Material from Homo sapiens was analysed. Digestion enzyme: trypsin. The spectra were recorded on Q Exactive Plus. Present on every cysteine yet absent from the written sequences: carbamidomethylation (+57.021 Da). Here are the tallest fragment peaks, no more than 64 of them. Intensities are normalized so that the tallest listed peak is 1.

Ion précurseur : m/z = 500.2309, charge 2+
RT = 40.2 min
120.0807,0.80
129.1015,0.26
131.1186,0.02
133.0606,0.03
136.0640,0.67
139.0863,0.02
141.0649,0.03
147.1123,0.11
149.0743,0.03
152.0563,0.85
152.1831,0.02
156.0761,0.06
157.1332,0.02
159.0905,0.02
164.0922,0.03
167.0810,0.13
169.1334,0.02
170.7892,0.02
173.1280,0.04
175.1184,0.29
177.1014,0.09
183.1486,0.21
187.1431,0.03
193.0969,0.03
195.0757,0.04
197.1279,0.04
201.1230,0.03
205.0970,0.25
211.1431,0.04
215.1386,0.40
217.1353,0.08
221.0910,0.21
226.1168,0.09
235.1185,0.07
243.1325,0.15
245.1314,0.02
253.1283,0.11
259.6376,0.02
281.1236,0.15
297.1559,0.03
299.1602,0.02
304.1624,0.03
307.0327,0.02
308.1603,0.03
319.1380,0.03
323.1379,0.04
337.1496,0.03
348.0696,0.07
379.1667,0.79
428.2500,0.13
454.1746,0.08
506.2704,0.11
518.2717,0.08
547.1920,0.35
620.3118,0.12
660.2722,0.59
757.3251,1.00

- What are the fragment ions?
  {"y1": 175.1184, "y2": 304.1624, "y3": 547.1920, "y4": 660.2722, "y5": 757.3251, "y5++": 379.1667, "b2": 243.1325, "a2": 215.1386, "internal-PLY[+79.9663]": 454.1746}

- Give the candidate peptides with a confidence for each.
  LEPLY[+79.9663]ER - 0.99

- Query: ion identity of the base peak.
  That peak, m/z 757.3251, is y5: the last 5 residues (PLYER), charge 1+.

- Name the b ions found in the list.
  b2.

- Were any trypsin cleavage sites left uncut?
  Zero missed sites.

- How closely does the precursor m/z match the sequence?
  With a calculated m/z of 500.2310, the error comes to -0.2 ppm.